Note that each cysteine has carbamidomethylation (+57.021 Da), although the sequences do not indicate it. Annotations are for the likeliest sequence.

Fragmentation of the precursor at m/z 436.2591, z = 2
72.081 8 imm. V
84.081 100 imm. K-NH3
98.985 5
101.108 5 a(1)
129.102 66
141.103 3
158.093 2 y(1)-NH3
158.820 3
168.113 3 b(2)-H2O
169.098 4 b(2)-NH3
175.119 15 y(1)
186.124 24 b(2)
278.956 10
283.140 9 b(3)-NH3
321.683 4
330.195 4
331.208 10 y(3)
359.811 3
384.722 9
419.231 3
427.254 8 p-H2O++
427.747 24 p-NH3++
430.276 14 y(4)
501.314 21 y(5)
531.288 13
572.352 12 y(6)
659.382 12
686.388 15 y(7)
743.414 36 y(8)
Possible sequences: {"KGNAAVGVR": 0.99}
Elemental formula: C36H66N14O11; Theoretical neutral mass: 870.5035 Da; Precursor error: +0.1 ppm; Backbone bonds with an ion: 7 of 8; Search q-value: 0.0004; Order not fixed by the main ion series: G7-V8

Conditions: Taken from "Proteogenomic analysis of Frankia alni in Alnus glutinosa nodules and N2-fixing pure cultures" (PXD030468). Pellets lysed in LDS buffer with bead-beating, short SDS-PAGE, single-band in-gel reduction, iodoacetamide alkylation and trypsin digestion. NanoLC C18 60 min gradient on a Q Exactive HF, Top20 data-dependent acquisition, spectral counting. Experimental condition: organism: Frankia alni; strain: ACN14a. The protein sample was treated with trypsin for digestion. The mass spectrometer was Q Exactive HF.